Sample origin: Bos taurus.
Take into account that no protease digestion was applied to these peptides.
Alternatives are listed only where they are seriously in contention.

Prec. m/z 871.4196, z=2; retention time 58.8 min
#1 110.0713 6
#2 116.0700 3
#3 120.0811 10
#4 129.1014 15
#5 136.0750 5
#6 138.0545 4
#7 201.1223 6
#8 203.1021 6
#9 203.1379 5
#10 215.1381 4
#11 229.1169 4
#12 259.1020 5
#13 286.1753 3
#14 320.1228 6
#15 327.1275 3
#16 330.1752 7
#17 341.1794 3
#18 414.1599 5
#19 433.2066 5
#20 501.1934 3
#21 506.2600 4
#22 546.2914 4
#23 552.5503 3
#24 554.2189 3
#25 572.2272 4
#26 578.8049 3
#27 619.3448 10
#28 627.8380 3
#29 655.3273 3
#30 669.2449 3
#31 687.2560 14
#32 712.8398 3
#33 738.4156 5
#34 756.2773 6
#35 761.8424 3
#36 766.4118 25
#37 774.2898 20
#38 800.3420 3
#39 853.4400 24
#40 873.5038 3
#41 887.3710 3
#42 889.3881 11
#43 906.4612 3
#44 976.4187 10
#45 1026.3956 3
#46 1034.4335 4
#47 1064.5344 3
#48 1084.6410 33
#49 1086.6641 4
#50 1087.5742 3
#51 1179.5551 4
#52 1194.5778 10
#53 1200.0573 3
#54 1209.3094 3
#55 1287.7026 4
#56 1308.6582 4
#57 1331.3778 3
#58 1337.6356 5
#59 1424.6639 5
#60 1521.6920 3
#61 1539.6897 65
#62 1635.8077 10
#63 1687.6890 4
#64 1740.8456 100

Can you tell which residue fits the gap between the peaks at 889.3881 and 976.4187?
Gap of 87.0306 observed, consistent with residue mass 87.0320 for serine (S).

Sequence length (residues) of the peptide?
Peptide length = 16 residues.

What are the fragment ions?
203.1379 is y2 +IA | 889.3881 is y9 | 976.4187 is y10 +S | 506.2600 is b4 | 619.3448 is b5 +L | 766.4118 is b6 +F | 853.4400 is b7 +S | 1064.5344 is b9 +PN | 1179.5551 is b10 +D | 1337.6356 is b12 +SA | 1424.6639 is b13 +S | 712.8398 is b13++ | 1539.6897 is b14 +D | 341.1794 is b3-H2O | 1521.6920 is b14-H2O | 761.8424 is b14-NH3++ | 738.4156 is a6 | 327.1275 is internal PND | 414.1599 is internal SPND | 572.2272 is internal PNDSAS | 120.0811 is F immonium

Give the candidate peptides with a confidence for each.
1. TKEFLFSPNDSASDIA (firm, 99%)

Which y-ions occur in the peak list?
y2, y9 and y10.

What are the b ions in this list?
b4, b5, b6, b7, b9, b10, b12, b13 and b14.